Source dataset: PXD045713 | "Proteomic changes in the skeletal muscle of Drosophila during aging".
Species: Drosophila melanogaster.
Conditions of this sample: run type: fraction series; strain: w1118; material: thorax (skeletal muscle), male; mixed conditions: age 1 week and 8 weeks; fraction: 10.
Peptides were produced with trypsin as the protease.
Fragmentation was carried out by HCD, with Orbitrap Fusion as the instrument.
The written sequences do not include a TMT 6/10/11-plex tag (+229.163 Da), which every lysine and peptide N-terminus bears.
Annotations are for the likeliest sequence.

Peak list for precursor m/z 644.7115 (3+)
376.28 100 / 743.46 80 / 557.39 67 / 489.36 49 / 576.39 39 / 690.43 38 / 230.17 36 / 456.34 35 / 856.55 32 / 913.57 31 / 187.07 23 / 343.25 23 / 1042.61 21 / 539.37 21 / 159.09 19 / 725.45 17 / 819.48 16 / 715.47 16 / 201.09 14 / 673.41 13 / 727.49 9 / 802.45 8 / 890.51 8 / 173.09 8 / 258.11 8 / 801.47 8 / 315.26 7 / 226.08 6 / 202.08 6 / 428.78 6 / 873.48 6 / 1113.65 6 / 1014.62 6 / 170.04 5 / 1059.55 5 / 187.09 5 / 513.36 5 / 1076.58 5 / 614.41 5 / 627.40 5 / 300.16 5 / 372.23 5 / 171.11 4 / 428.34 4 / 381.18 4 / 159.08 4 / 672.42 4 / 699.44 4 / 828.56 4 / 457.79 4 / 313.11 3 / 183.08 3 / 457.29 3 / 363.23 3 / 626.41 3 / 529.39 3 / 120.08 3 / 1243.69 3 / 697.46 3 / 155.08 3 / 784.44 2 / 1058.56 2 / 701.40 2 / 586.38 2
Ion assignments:
y1: 376.28
y2: 489.36
y3: 576.39
y4: 690.43
y5: 819.48
y6: 890.51
y8: 1076.58
b1: 343.25
b2: 456.34
b3: 557.39
b4: 743.46
b5: 856.55
b6: 913.57
b7: 1042.61
b8: 1113.65
y4-H2O: 672.42
y4-NH3: 673.41
y5-H2O: 801.47
y5-NH3: 802.45
y6-NH3: 873.48
y8-H2O: 1058.56
y8-NH3: 1059.55
b3-H2O: 539.37
b4-H2O: 725.45
a1: 315.26
a2: 428.34
a3: 529.39
a4: 715.47
a5: 828.56
a7: 1014.62
internal GE-CO: 159.08
internal LG: 171.11
internal EA-CO: 173.09
internal EA-H2O: 183.08
internal GE: 187.07
internal EA: 201.09
internal NS: 202.08
internal GEA: 258.11
internal LGE: 300.16
W immonium: 159.09
tag ion: 230.17
Peptide matches:
- LITWLGEAENSLK (prob. 0.99)
Mods: only the fixed ones
Theoretical neutral mass: 1931.1134 Da
Intensity explained: 90%
Backbone bonds with an ion: 12 of 12
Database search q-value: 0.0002
Organism: Drosophila melanogaster
Neutral mass: 1931.113 Da
Residues whose order the peaks leave open: none